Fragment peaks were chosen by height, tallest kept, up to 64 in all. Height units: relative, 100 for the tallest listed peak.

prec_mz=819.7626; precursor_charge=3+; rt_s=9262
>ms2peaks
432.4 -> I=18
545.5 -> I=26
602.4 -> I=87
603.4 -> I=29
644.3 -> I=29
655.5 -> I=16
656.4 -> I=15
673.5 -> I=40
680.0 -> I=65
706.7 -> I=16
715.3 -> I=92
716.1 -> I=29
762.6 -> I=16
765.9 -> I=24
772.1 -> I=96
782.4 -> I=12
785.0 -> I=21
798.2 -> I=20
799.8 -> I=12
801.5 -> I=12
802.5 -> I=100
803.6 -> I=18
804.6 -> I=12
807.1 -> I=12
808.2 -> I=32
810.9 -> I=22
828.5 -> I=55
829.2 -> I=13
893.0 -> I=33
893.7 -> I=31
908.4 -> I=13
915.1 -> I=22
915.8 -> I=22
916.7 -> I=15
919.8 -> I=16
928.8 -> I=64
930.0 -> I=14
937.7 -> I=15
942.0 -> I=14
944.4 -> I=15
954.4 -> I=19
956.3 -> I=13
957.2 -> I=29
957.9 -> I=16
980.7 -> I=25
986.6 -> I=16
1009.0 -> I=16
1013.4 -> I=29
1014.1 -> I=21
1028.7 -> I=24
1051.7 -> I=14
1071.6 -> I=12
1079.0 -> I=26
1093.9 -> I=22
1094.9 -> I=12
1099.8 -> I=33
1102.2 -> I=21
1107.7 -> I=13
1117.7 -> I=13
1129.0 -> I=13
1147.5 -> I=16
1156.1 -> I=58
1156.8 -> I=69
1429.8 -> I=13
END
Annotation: no assignments
Top hit: no peptide assigned
Precursor neutral mass: 2456.266 Da

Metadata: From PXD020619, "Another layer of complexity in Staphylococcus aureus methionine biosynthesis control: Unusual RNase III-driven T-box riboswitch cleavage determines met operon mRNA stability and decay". This one is from Staphylococcus aureus subsp. aureus str. Newman. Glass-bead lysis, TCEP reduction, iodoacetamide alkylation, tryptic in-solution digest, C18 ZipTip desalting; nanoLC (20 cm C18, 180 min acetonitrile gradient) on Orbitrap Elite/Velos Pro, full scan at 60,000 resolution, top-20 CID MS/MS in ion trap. The sample: strain: Newman; material: cells; medium: chemically defined medium without methionine; treatment: methionine addition after methionine deprivation; dose: 10 mM methionine; time: 240 min after methionine addition; method: Orbitrap Elite, label-free. Peptides were generated by digestion with trypsin. Fragmentation: CID. The fragment scans are low resolution (about ±0.5 m/z).